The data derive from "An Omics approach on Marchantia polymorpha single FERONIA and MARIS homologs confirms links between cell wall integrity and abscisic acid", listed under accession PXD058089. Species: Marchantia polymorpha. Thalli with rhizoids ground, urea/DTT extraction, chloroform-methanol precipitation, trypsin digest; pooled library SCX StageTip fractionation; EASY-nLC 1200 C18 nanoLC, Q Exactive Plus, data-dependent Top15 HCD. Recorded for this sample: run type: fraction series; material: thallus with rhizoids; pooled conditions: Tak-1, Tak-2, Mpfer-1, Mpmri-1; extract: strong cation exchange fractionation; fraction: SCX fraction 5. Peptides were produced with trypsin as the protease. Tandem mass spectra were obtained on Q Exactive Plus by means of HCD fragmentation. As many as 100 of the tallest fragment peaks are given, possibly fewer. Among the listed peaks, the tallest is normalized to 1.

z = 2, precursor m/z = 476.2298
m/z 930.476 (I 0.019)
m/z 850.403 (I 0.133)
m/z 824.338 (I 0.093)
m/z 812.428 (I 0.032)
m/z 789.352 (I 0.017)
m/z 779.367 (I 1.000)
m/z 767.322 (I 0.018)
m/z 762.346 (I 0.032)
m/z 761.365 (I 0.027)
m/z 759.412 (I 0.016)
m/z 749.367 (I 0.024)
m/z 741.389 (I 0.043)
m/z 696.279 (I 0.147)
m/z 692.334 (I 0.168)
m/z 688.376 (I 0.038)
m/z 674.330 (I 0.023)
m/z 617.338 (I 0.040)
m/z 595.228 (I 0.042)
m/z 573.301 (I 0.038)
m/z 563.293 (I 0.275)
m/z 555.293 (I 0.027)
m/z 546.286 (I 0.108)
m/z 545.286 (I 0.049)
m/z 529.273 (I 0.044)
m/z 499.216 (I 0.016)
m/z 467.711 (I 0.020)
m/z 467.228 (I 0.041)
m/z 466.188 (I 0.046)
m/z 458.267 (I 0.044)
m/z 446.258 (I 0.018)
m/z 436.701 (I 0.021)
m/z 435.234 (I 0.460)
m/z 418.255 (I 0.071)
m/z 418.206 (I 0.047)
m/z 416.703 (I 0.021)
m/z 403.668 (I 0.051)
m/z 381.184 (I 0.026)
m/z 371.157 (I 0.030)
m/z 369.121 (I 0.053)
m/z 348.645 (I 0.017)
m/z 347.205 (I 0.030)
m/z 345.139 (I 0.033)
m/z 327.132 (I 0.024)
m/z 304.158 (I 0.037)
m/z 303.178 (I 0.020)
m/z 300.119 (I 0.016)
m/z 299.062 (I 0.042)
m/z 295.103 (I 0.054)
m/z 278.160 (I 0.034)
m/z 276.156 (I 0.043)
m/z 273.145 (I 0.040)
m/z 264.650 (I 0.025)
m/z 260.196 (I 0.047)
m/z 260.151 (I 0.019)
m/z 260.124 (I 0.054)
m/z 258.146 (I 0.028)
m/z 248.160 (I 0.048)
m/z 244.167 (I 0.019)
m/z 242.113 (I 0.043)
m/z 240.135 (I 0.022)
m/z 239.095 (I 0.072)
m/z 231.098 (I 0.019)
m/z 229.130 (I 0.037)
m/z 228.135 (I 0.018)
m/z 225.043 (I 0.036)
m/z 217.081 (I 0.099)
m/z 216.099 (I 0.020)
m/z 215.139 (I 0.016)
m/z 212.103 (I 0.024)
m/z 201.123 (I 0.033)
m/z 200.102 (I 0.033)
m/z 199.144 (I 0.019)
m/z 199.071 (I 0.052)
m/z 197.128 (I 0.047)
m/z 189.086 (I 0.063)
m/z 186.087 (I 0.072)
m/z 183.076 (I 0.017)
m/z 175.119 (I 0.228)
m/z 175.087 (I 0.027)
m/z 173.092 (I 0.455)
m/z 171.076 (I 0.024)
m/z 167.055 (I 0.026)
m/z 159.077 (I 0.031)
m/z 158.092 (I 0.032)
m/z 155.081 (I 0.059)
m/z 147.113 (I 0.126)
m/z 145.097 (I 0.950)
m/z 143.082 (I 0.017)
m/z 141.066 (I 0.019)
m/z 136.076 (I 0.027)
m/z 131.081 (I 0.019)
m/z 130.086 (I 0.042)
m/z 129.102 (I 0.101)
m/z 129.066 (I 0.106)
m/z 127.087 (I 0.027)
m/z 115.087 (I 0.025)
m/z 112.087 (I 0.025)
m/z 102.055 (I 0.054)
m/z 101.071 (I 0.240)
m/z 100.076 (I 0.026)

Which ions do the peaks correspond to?
101.071: immonium Q, 102.055: immonium E, 112.087: immonium R-17, 131.081: internal-AS-28, 136.076: immonium Y, 141.066: internal-AS-18, 145.097: a2, 155.081: b2-18, 158.092: y1-17, 159.077: internal-AS, 173.092: b2, 175.119: y1, 189.086: internal-SE-28, 199.071: internal-SE-18, 217.081: internal-SE, 242.113: b3-18, 260.124: b3, 327.132: internal-SEQ-18, 345.139: internal-SEQ, 371.157: b4-18, 381.184: y6-18^2, 416.703: y7-18^2, 418.206: y3-17, 435.234: y3, 467.228: prec-18^2, 499.216: b5-18, 545.286: y4-18, 563.293: y4, 674.330: y5-18, 692.334: y5, 762.346: y6-17, 779.367: y6, 850.403: y7

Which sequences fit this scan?
TASEQPYR
Confidence in the match: near certain, 99%
Alternatives: -
Probable second peptide in the scan: KSQQTPAAAQATAR, charge 3, m/z 476.92; its peaks: 347.205: y3, 573.301: b5, 617.338: y6, 688.376: y7, 741.389: b7, 759.412: y8, 812.428: b8